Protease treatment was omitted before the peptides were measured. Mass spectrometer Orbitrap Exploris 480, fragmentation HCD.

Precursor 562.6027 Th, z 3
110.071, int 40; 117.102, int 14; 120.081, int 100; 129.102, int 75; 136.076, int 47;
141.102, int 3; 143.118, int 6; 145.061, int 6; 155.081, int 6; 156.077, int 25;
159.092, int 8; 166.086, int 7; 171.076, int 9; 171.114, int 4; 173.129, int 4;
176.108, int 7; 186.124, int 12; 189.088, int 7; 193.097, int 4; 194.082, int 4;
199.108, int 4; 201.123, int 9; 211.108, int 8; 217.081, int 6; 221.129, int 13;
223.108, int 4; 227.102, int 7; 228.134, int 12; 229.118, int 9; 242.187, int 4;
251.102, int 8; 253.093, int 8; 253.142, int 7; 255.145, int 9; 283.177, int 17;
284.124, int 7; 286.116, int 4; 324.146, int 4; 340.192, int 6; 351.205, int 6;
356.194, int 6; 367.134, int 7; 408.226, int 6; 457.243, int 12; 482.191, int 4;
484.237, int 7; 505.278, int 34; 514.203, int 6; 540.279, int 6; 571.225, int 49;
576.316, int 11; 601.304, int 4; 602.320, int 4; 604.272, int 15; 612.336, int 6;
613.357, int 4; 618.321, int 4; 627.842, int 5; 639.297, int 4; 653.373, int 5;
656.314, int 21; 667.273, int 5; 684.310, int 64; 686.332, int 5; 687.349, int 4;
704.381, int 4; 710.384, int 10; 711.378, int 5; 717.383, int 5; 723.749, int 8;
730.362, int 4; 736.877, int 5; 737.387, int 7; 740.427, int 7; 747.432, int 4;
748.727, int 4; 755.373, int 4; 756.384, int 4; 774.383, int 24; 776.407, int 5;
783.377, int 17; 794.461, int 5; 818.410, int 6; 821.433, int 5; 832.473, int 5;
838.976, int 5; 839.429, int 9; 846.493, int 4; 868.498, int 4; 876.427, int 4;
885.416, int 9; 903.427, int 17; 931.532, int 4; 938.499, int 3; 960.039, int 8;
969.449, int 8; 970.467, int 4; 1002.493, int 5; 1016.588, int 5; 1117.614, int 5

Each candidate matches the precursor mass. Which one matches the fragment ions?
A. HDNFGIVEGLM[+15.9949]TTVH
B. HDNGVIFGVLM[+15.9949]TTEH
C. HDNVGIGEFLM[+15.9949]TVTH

A
Totals of matched b and y ions: 16 for A, 5 for B and 7 for C.

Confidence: almost certain, 99%
Assigned peaks: 110.071 -> H immonium; 120.081 -> F immonium; 143.118 -> int GI-CO; 156.077 -> y1; 171.114 -> int GI; 173.129 -> int TV-CO; 201.123 -> int TV; 211.108 -> int VE-H2O; 229.118 -> int VE; 253.093 -> b2; 255.145 -> y2; 286.116 -> b5²⁺; 356.194 -> y3; 367.134 -> b3; 457.243 -> y4; 514.203 -> b4; 540.279 -> y5-CH4SO; 571.225 -> b5; 604.272 -> y5; 656.314 -> a6; 667.273 -> b6-NH3; 684.310 -> b6; 710.384 -> y7-CH4SO; 774.383 -> y7; 783.377 -> b7; 839.429 -> y8-CH4SO; 885.416 -> y8-H2O; 903.427 -> y8; 938.499 -> y9-CH4SO; 969.449 -> b9; 1002.493 -> y9